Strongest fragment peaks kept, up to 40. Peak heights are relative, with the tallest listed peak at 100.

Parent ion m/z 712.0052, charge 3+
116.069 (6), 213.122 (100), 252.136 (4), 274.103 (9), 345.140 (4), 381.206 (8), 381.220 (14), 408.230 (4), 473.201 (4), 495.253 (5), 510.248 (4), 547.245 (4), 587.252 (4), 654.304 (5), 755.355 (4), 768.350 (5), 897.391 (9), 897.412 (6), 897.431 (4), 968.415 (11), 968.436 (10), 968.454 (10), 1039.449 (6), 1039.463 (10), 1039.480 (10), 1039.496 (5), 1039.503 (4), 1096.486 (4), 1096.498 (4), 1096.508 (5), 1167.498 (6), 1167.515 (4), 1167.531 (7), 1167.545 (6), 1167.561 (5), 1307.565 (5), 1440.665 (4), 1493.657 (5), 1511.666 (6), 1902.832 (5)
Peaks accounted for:
m/z 213.122: y2
m/z 381.220: b4
m/z 1039.463: b11
m/z 968.436: b10
m/z 897.391: b9
m/z 274.103: internal GTD
m/z 1167.531: b13
m/z 1511.666: b17
m/z 116.069: y1
m/z 768.350: b8
m/z 1493.657: b17-H2O
m/z 1307.565: b15-H2O
m/z 495.253: b5
m/z 1096.486: b12
m/z 345.140: internal ATGD
m/z 510.248: y5
Putative peptide: SPPVNGTDEAAGATGDAIEPAPP, 99%
Monoisotopic mass: 2132.9862 Da; Explained intensity: 60%; Protein: MARCKS-related protein (MARCKSL1, P49006); Location: 48-70; Species: Homo sapiens; Measured neutral mass: 2132.994 Da

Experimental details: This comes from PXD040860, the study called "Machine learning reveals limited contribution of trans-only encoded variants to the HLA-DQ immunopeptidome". Taxonomy: Homo sapiens. Recorded for this sample: run type: fraction series; strain: IHW09090; material: HLA-homozygous B lymphoblastoid cells; medium: RPMI with 15% fetal bovine serum and sodium pyruvate; extract: HLA-DQ-bound peptides (SPVL3 antibody affinity eluate); fraction: RP-HPLC fraction 19. Digestion: none; peptides measured without protease treatment. Acquisition was done on TripleTOF 5600.